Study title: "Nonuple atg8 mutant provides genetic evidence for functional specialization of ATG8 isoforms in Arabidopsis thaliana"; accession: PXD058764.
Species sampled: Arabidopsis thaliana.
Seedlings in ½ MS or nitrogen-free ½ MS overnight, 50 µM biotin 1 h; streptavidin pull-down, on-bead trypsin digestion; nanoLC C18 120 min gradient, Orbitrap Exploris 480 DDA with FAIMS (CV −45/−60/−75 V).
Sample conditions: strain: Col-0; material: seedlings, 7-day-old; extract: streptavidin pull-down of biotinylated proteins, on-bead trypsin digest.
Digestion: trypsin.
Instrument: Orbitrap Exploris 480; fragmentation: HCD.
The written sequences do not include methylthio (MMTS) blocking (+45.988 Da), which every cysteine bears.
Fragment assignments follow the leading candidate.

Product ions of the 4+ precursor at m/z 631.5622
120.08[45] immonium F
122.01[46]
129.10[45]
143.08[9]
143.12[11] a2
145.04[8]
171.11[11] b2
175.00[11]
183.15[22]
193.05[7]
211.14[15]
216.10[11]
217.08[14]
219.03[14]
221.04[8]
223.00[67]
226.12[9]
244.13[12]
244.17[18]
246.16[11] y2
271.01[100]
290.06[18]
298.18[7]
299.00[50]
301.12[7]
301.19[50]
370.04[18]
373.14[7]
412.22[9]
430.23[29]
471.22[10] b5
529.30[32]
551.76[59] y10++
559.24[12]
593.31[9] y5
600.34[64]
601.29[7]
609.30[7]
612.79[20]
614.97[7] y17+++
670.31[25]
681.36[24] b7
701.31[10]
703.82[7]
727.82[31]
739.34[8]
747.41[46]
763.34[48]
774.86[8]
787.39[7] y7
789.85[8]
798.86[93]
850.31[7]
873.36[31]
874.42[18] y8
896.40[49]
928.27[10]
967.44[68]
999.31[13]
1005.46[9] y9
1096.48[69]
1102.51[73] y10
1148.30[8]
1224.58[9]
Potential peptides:
* VANGEPLPLSQSEVPMSGHAFEAR (prob. 90%)
Elemental formula: C109H171N31O36S; Calculated mass: 2522.2224 Da; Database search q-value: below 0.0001; Neutral mass: 2522.220 Da